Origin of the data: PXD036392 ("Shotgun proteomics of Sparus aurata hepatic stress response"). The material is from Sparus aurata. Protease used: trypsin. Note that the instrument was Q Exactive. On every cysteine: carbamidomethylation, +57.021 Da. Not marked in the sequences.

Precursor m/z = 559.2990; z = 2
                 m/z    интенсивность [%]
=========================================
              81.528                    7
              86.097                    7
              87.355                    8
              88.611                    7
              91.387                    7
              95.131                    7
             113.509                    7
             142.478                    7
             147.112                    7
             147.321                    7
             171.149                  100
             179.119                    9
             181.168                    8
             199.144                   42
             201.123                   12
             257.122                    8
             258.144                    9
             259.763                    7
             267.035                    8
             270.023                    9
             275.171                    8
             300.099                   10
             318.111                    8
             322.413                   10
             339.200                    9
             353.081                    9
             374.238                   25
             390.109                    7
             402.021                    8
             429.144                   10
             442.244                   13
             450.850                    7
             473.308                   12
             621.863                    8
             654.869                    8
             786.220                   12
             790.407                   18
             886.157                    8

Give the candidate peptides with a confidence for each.
VVEGMEVVQK (confident, 99%)

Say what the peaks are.
147.11: y1
275.17: y2
374.24: y3
473.31: y4
790.41: y7
199.14: b2
258.14: y2-NH3
171.15: a2
300.10: internal-EGM-H2O
318.11: internal-EGM

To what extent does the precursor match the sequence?
The theoretical value, m/z 559.2997, yields a relative error of -1.3 ppm.

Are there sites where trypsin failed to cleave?
No missed cleavages.